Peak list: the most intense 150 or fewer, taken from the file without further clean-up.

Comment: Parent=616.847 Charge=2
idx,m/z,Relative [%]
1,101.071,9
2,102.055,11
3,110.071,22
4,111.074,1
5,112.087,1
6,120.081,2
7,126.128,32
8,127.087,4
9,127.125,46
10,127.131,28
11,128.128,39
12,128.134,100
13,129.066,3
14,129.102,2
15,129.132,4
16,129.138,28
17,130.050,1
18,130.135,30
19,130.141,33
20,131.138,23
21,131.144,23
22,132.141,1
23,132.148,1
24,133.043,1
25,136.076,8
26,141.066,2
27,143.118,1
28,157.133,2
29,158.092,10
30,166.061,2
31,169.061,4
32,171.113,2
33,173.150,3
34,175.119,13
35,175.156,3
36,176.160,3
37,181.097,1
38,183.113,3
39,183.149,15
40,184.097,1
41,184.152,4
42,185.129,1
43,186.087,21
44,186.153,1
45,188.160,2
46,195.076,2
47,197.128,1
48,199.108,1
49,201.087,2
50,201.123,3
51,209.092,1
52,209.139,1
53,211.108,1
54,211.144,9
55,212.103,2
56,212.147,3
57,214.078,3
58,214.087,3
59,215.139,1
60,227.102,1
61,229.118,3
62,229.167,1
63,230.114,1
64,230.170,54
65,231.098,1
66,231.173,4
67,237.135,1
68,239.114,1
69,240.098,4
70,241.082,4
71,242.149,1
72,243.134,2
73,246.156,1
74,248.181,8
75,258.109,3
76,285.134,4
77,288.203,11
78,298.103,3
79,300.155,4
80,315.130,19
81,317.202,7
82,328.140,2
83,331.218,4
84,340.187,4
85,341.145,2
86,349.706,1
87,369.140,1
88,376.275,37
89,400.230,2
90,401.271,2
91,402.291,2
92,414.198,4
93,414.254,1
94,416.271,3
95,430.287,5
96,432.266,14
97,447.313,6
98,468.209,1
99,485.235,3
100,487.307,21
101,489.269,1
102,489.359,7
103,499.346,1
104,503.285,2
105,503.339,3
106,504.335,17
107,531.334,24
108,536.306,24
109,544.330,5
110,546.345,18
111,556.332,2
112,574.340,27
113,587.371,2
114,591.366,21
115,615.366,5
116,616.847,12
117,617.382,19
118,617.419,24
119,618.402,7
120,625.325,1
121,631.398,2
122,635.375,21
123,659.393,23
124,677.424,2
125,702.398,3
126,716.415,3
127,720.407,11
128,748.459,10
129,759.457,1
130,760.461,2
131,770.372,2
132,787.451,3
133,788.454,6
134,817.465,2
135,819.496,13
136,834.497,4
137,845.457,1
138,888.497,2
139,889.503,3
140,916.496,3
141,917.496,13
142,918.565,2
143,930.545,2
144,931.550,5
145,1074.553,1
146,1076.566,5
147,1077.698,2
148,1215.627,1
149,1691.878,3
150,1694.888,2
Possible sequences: {"NAEVAIVC(+57.02)K(+229.16)": "very strong"}
Modifications: carbamidomethylation on C8 and a TMT 6/10/11-plex tag on K9
Elemental formula: C50[13C]4H94N13[15N]O16S
Calculated monoisotopic mass: 1231.6797 Da
Matched intensity: 53%
Source protein: Potassium-transporting ATPase subunit beta (ATP4B, P51164)
Protein's organism: Homo sapiens
Residues the ladder does not order: N1-A2
Peak identities: 376.28 y1+, 536.31 y2+, 635.38 y3+, 748.46 y4+, 819.50 y5+, 918.57 y6+, 186.09 b2+, 315.13 b3+, 414.20 b4+, 485.24 b5+, 169.06 b2-NH3+, 298.10 b3-NH3+, 468.21 b5-NH3+, 158.09 a2+, 616.85 precursor++, 300.16 internal AEV, 102.06 E immonium, 133.04 C(cam) immonium, 230.17 intact tag, 126.13 reporter, 127.13 reporter, 127.13 reporter, 128.13 reporter, 128.13 reporter, 129.13 reporter, 129.14 reporter, 130.14 reporter, 130.14 reporter, 131.14 reporter, 131.14 reporter, 132.14 reporter iso1, 132.15 reporter iso1, 231.17 intact tag iso1

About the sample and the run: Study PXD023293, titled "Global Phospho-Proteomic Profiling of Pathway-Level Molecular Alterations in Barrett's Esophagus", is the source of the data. Taxonomy: Homo sapiens. Sample conditions: material: esophageal biopsy; multiplexed: Barrett's esophagus, paired adjacent normal and non-Barrett's control biopsies. The digestion used trypsin. Run on Q Exactive HF-X. The software merged each recognised isotope cluster into one peak at charge 1.